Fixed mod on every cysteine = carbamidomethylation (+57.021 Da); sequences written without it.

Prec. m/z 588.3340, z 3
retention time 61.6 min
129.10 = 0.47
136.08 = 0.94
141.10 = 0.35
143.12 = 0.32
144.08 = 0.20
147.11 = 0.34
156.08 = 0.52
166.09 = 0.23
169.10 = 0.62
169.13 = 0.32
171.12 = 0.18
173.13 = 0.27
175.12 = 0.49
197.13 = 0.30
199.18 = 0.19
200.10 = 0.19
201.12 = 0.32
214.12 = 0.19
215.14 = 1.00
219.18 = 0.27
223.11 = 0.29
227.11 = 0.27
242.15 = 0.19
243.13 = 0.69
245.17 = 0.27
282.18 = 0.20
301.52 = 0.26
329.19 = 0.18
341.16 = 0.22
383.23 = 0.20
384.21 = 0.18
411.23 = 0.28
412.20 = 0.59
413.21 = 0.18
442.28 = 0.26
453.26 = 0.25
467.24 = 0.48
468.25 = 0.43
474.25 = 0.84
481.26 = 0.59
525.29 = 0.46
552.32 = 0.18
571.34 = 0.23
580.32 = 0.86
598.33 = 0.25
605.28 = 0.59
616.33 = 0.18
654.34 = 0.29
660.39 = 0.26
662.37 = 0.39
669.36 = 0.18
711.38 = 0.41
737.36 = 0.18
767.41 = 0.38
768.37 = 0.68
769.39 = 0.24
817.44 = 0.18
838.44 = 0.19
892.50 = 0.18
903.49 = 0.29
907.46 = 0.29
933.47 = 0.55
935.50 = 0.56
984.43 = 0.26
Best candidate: ISSIQSIVPALEIANAH (near certain)
Modified residues: none
Calculated monoisotopic mass: 1761.9625 Da
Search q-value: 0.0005
Source protein: 60 kDa heat shock protein, mitochondrial (HSPD1, P10809)
Taxon: Homo sapiens
Cleavage: one end was not made by the enzyme
Order not fixed by the main ion series: I1-S2, S3-S6, I7-V8
Peak identities: 156.08: y1, 173.13: a2, 201.12: b2, 227.11: y2, 282.18: int. PAL, 341.16: y3, 383.23: b4-H2O, 384.21: y7 2+, 411.23: int. PALE, 412.20: y4, 468.25: y9 2+, 525.29: y5, 598.33: b6-H2O, 616.33: b6, 654.34: y6, 767.41: y7, 838.44: y8, 935.50: y9

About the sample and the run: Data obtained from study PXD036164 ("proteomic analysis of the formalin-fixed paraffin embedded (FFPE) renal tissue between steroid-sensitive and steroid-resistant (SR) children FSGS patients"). Sample from Homo sapiens. Proteins were digested with trypsin. Acquired on Q Exactive HF with HCD.